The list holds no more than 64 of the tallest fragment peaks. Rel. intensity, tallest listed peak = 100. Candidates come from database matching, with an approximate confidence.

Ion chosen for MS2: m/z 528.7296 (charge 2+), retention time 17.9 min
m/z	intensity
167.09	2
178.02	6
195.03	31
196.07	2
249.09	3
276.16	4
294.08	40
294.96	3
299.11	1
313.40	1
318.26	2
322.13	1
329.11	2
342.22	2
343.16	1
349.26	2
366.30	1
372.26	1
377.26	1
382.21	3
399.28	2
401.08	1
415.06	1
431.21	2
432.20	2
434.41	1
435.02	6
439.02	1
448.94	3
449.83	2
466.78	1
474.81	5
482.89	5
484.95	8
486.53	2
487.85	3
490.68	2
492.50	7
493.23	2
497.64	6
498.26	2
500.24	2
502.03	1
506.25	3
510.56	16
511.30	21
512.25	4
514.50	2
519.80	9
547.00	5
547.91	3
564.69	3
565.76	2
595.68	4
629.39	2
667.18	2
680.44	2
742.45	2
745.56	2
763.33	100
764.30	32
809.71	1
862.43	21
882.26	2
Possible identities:
1. GHVPC[+71.0371]DSDR (fair, 70%)
Precursor neutral mass: 1055.445 Da
Fragment matches:
167.09	2	?
178.02	6	?
195.03	31	b2
196.07	2	?
249.09	3	?
276.16	4	b3-H2O
294.08	40	b3
294.96	3	?
299.11	1	?
313.40	1	?
318.26	2	?
322.13	1	?
329.11	2	?
342.22	2	?
343.16	1	?
349.26	2	?
366.30	1	?
372.26	1	?
377.26	1	?
382.21	3	y6(2+)
399.28	2	?
401.08	1	?
415.06	1	?
431.21	2	?
432.20	2	?
434.41	1	?
435.02	6	?
439.02	1	?
448.94	3	?
449.83	2	?
466.78	1	?
474.81	5	?
482.89	5	?
484.95	8	?
486.53	2	?
487.85	3	?
490.68	2	?
492.50	7	?
493.23	2	?
497.64	6	?
498.26	2	?
500.24	2	y8(2+)
502.03	1	?
506.25	3	?
510.56	16	?
511.30	21	?
512.25	4	?
514.50	2	?
519.80	9	precursor-H2O(2+)
547.00	5	?
547.91	3	?
564.69	3	?
565.76	2	?
595.68	4	?
629.39	2	?
667.18	2	?
680.44	2	b6
742.45	2	?
745.56	2	?
763.33	100	y6
764.30	32	y6 13C
809.71	1	?
862.43	21	y7
882.26	2	b8

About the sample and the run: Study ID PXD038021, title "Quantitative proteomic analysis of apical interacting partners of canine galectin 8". Sample source (organism): Canis lupus familiaris. Sample conditions: treatment: GST-galectin 8 pull-down; extract: apical biotinylation and two-step affinity purification. Enzyme used for proteolysis: trypsin. The measurements used LTQ Orbitrap Elite as the mass spectrometer and CID for fragmentation. Fragment masses are of low resolution, good to about 0.5 m/z.